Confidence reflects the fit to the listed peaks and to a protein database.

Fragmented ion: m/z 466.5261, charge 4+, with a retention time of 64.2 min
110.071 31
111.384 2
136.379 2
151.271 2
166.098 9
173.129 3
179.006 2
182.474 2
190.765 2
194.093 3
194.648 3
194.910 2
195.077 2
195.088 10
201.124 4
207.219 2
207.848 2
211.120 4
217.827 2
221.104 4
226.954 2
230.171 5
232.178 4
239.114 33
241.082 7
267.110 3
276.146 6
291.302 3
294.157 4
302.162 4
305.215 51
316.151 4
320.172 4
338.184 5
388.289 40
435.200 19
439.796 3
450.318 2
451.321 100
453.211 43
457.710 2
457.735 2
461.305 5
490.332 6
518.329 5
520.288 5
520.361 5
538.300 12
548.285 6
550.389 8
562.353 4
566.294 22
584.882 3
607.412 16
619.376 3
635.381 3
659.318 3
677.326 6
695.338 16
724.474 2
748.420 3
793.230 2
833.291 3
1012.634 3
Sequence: HTVDIEEK(tmtpro)GVK(tmtpro)
Confidence: firm
Also possible: nothing close
Modified residues: a TMTpro tag on K8 and a TMTpro tag on K11
Mass error: -0.3 ppm
Intensity explained: 71%
Backbone bonds with an ion: 9 of 10
Peak annotations: imm H 110.07, int TV-CO 173.13, int TV 201.12, a2 211.12, b2-H2O 221.10, b2 239.11, intact tag 305.22, int TVD 316.15, b3-H2O 320.17, b3 338.18, b4-H2O 435.20, y1 451.32, b4 453.21, int K(tmtpro)G 490.33, y4 2+ 520.36, a5 538.30, b5-H2O 548.29, y2 550.39, int EK(tmtpro) 562.35, b5 566.29, y5 2+ 584.88, y3 607.41, int EK(tmtpro)G 619.38, b6-H2O 677.33, b6 695.34, int EEK(tmtpro)G 748.42

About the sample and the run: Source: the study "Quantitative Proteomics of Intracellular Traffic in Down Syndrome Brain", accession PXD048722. Origin (species): Mus musculus. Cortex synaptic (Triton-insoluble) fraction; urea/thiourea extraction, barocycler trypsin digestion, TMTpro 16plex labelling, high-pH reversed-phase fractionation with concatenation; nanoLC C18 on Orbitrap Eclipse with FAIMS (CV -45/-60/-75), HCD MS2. Sample details: strain: Ts65Dn x B6C3F1 offspring; material: cerebral cortex synaptic fraction; extract: Triton-insoluble synaptic fraction. The proteins underwent trypsin digestion.